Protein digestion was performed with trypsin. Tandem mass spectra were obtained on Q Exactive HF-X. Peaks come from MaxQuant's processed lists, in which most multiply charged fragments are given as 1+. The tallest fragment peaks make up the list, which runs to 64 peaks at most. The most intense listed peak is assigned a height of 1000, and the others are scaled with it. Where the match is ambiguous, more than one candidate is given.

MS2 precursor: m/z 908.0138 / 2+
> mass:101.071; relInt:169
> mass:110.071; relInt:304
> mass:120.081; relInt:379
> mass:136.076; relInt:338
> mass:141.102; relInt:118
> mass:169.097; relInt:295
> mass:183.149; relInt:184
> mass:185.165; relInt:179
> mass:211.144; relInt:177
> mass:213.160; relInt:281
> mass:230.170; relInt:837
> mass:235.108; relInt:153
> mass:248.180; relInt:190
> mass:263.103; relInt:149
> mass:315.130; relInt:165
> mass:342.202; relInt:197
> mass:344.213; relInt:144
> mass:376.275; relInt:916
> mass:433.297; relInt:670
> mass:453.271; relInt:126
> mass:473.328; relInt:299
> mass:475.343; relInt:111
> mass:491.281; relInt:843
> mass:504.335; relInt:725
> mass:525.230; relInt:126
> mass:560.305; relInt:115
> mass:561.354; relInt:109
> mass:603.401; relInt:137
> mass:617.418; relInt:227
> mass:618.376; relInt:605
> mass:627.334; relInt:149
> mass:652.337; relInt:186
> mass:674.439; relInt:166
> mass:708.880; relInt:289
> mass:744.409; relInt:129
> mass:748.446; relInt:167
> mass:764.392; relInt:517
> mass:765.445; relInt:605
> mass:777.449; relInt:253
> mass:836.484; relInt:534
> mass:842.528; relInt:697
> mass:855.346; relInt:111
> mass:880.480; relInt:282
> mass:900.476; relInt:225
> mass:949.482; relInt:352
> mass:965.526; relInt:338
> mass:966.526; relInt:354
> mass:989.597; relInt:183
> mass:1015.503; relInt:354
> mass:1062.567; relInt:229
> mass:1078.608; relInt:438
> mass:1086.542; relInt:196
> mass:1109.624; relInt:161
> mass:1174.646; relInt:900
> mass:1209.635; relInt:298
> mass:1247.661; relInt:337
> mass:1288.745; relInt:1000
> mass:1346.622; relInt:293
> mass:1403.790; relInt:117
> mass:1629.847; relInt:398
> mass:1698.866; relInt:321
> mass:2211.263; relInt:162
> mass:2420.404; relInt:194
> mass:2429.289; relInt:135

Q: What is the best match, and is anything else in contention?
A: IVEANPLLEAFGNAK[TMT6plex]
Estimated probability: 99%
Close rivals: n/a

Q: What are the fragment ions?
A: 120.081 = immonium F; 185.165 = a2; 213.160 = b2; 230.170 = tag ion; 315.130 = internal EAN; 342.202 = b3; 376.275 = y1; 453.271 = internal PLLE; 561.354 = y3; 618.376 = y4; 765.445 = y5; 836.484 = y6; 965.526 = y7; 966.526 = y7 isotope; 1078.608 = y8; 1288.745 = y10

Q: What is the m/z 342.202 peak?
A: m/z 342.202 is identified as b3, representing the first 3 residues (IVE), charge 1+.

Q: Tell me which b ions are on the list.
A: b2 and b3.

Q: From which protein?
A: Unconventional myosin-VI (MYO6, Q9UM54), residues 182 to 196.

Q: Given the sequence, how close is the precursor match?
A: The theoretical value, m/z 908.0143, yields a relative error of -0.6 ppm.